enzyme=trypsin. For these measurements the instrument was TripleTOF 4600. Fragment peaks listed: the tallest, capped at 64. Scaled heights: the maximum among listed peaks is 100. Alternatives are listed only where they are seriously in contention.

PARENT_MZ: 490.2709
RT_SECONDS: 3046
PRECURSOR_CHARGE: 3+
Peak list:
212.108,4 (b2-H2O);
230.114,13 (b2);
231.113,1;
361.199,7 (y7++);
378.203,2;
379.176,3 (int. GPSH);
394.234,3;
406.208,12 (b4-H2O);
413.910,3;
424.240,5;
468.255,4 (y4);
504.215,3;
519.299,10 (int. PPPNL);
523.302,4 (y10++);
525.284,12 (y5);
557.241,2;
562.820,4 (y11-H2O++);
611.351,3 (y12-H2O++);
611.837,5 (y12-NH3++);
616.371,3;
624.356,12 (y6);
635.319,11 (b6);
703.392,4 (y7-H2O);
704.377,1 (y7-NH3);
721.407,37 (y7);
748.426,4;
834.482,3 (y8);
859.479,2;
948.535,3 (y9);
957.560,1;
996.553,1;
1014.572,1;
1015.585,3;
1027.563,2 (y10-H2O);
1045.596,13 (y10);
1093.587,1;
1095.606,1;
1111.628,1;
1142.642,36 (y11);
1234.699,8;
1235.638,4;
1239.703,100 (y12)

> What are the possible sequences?
TQPPPNLPVGPSHK
Assignment confidence: 99%
Other possibilities: none found

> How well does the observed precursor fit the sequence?
Using the theoretical m/z of 490.2684, one obtains an error of +5.1 ppm.